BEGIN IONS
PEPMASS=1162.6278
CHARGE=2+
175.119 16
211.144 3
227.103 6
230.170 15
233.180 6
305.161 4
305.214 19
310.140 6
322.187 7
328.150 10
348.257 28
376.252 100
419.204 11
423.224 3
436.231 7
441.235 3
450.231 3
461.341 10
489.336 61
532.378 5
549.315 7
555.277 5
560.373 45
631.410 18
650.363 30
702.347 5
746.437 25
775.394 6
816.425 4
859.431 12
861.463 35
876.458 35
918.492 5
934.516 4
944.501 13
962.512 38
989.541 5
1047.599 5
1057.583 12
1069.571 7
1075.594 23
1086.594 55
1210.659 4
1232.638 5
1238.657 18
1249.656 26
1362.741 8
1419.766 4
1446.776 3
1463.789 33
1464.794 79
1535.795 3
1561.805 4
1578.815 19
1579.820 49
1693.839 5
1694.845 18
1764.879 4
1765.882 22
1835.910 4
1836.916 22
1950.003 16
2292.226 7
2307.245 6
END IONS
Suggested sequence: [+304.2071]-ALAADDTIYPLPETLNFR, 0.99
Monoisotopic mass: 2323.2385 Da
Mass error: +1.1 ppm
Intensity explained: 74%
Backbone bonds with an ion: 16 of 17
Species: Mus musculus
Precursor neutral mass: 2323.241 Da
Annotation: y1 = 175.119, internal PL = 211.144, internal PE = 227.103, y2-NH3 = 305.161, tag ion = 305.214, internal PET-H2O = 310.140, y2 = 322.187, internal PET = 328.150, a1 = 348.257, b1 = 376.252, y3-NH3 = 419.204, y3 = 436.231, internal LPET = 441.235, a2 = 461.341, b2 = 489.336, a3 = 532.378, y4 = 549.315, internal PETLN = 555.277, b3 = 560.373, b4 = 631.410, y5 = 650.363, internal PETLNF = 702.347, b5 = 746.437, y7-NH3 = 859.431, b6 = 861.463, y7 = 876.458, a7 = 934.516, b7-H2O = 944.501, b7 = 962.512, y8 = 989.541, a8 = 1047.599, b8-H2O = 1057.583, y9-NH3 = 1069.571, b8 = 1075.594, y9 = 1086.594, a9 = 1210.659, y10-NH3 = 1232.638, b9 = 1238.657, y10 = 1249.656, y11 = 1362.741, y12 = 1463.789, y13 = 1578.815, y14 = 1693.839, y15 = 1764.879, y16 = 1835.910

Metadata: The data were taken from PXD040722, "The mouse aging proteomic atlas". The sample comes from Mus musculus. Sample details: strain: C57BL/6J; genotype: wild type; mixed in run: ages 6, 15, 24 and 30 months. The protein sample was treated with trypsin for digestion. The instrument used was Orbitrap Fusion Lumos.